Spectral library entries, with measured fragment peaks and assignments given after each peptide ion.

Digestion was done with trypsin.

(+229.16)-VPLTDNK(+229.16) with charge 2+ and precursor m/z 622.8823
112.08/4
132.14/8
158.14/7
173.13/5
173.15/12
175.16/16
183.15/9
186.15/5
187.07/4
188.16/14
229.17/4
230.17/100 <intact tag>
232.18/6
301.24/10 <a1>
302.25/5
329.24/44 <b1>
414.78/4
450.26/4 <y6-NH3^2+>
458.76/4
459.27/4
490.32/10 <y2>
539.37/6 <b3>
569.17/4
578.59/5
605.34/10 <y3>
614.75/4
614.88/4
701.37/4
706.39/10 <y4>
749.30/4
755.45/17 <b5>
757.45/6
819.48/6 <y5>
872.51/4
915.53/7
916.44/4
916.53/88 <y6>
919.55/5
1086.62/9
1092.66/5
Estimated confidence: 0.95

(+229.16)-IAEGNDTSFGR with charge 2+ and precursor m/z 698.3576
101.11/8
112.08/21
116.07/16
120.08/53 <immonium F>
157.11/11 <y1-H2O>
157.13/13
158.09/47 <y1-NH3>
159.10/9 <y1-NH3 iso1>
161.09/10
172.11/19
173.09/8
173.15/9
175.12/100 <y1>
175.15/12
176.16/20
188.16/26
230.17/72 <intact tag>
343.25/21 <b1>
414.28/14 <b2>
543.33/29 <b3>
567.29/69 <y5>
664.88/12
665.37/11
665.87/32
668.34/34
676.34/15
676.85/21
677.34/9
689.35/26 <prec-H2O^2+>
690.35/31
700.34/29
829.43/54 <b6>
853.38/35 <y8>
982.42/10 <y9>
1017.50/8 <b8>
1018.51/11
1053.46/43 <y10>
1166.55/10
1237.58/31
1238.58/66
Estimated confidence: 0.99

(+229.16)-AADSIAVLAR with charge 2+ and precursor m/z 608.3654
116.07/6
141.14/4
143.08/5
158.09/25 <y1-NH3>
171.11/5 <int. AV>
175.07/6
175.12/100 <y1>
175.15/7
185.16/10
186.12/14
186.15/5
188.16/24
201.12/6 <int. SI>
204.13/6
229.13/28 <y2-NH3>
230.17/54 <intact tag>
246.15/6 <y2>
247.16/7
256.09/4
273.21/9 <a1>
372.24/7 <b2>
379.72/6
391.26/5
487.27/17 <b3>
529.34/7 <y5>
574.31/22 <b4>
659.39/7 <a5>
687.39/13 <b5>
729.46/28 <y7>
758.42/57 <b6>
844.48/12 <y8>
857.49/35 <b7>
915.53/5 <y9>
916.52/7
970.57/7 <b8>
986.57/15
1041.61/6 <b9>
1057.60/38
1058.60/44
1060.60/31
Estimated confidence: 0.99

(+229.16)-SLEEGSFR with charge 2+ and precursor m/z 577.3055
112.09/8 <immonium R-NH3>
115.09/6
116.07/11
120.08/97 <immonium F>
158.09/55 <y1-NH3>
159.07/6
169.06/5
173.13/13
175.12/100 <y1>
176.16/8
186.15/6
188.16/21
190.10/19
207.11/25
230.17/49 <intact tag>
243.13/5 <int. LE>
392.19/7 <y3-NH3>
402.29/6 <a2>
430.28/10 <b2>
466.24/15 <y4>
559.33/19 <b3>
562.30/7
568.30/19 <prec-H2O^2+>
595.28/16 <y5>
660.38/6 <a4>
688.37/17 <b4>
724.32/8 <y6>
745.39/15 <b5>
804.43/11 <a6>
814.41/7 <b6-H2O>
815.41/8
832.42/22 <b6>
837.41/10 <y7>
924.44/15
951.50/7 <a7>
978.47/6
979.49/7 <b7>
981.47/7
995.48/16
996.48/45
Estimated confidence: 0.99